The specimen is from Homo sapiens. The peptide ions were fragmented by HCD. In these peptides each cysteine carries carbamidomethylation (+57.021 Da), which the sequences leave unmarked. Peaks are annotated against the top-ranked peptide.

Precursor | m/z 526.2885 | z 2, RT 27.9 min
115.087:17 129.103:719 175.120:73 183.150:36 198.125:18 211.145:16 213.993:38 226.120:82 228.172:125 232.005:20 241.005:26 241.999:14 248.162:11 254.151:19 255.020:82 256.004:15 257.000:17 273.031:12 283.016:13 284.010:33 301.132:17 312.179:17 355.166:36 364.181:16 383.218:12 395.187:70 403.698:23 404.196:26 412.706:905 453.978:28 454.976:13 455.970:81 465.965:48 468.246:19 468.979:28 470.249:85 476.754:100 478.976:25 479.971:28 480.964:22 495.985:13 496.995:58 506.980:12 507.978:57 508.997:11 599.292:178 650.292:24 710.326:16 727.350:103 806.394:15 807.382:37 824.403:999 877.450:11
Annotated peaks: 175.120: y1 +R, 312.179: y2 +H, 383.218: y3 +A, 470.249: y4 +S, 599.292: y5 +E, 727.350: y6 +Q, 364.181: y6++, 824.403: y7 +P, 412.706: y7++, 476.754: y8++ +K, 228.172: b2 +VK, 877.450: b8, 710.326: y6-NH3, 806.394: y7-H2O, 807.382: y7-NH3, 403.698: y7-H2O++, 404.196: y7-NH3++, 211.145: b2-NH3, 198.125: int PQ-CO, 226.120: int PQ, 355.166: int PQE, 650.292: int PQESAH
Peptide call: VKPQESAHR (prob. 0.99)
Mods: none; Chemical formula: C44H74N16O14; Precursor error: +5.1 ppm; Share of listed intensity explained: 65%; Species: Homo sapiens; Measured neutral mass: 1050.562 Da; Order taken from the database: none